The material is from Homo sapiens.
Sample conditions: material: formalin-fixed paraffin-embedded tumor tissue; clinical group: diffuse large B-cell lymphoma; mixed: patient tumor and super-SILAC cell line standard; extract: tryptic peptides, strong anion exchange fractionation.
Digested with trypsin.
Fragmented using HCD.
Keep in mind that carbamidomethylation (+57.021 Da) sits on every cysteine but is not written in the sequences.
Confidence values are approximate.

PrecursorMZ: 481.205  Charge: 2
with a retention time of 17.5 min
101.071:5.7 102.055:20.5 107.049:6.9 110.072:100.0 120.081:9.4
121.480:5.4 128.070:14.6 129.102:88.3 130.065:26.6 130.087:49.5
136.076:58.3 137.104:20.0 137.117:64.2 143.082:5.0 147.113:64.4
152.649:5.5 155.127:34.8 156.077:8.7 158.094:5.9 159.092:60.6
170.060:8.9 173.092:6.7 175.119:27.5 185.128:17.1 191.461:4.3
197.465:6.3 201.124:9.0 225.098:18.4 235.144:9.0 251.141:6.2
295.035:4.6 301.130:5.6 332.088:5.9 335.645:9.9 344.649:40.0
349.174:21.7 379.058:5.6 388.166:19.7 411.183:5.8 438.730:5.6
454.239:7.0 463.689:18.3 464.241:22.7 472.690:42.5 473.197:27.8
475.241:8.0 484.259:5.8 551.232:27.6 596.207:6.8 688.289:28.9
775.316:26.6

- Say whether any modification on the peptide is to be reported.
  No, none.

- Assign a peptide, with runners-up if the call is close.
  - WSHSDSDK - confident

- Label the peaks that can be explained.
  - 110.072: imm H
- 129.102: y1-H2O
- 147.113: y1
- 159.092: imm W
- 130.087: y1-NH3
- 472.690: precursor-NH3++
- 344.649: y6++
- 688.289: y6
- 551.232: y5
- 775.316: y7
- 349.174: y3
- 388.166: y7++
- 225.098: int(SH)
- 335.645: y6-H2O++
- 411.183: b3

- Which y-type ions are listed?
  y1, y3, y5, y6 and y7.

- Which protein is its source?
  Corepressor interacting with RBPJ 1 (CIR1, Q86X95), residues 350 to 357.